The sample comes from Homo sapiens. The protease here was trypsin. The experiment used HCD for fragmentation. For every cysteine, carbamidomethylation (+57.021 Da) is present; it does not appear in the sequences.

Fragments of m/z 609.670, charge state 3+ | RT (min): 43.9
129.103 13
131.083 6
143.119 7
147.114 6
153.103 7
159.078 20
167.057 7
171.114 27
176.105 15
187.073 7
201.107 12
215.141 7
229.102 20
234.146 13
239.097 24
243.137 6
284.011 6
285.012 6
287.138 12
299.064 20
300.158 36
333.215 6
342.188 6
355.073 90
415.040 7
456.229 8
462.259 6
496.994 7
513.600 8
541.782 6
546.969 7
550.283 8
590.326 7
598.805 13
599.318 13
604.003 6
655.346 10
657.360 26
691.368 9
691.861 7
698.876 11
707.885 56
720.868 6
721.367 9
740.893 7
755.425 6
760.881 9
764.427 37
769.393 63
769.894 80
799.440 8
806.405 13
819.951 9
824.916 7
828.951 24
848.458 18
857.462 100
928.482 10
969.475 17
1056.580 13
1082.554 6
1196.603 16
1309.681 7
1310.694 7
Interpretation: LGELTGTVKESLHEVSK (99%)
Molecular formula: C79H135N21O28
Matched intensity: 48%
Cleavages seen: 13 of 16
Protein: Mitochondrial import inner membrane translocase subunit TIM44 (TIMM44, O43615)
Protein positions: 122-138
Annotated peaks: y1-H2O = 129.103 | TG-CO internal = 131.083 | a2 = 143.119 | y1 = 147.114 | b2-H2O = 153.103 | TG internal = 159.078 | b2 = 171.114 | GE internal = 187.073 | LT internal = 215.141 | y2 = 234.146 | EL internal = 243.137 | b3 = 300.158 | y3 = 333.215 | y8-NH3²⁺ = 456.229 | y4 = 462.259 | y5 = 599.318 | y12²⁺ = 657.360 | y13-H2O²⁺ = 698.876 | y13²⁺ = 707.885 | y14-H2O²⁺ = 755.425 | y14²⁺ = 764.427 | y7 = 799.440 | y15-H2O²⁺ = 819.951 | y15²⁺ = 828.951 | y16-H2O²⁺ = 848.458 | y16²⁺ = 857.462 | y8 = 928.482 | y9 = 1056.580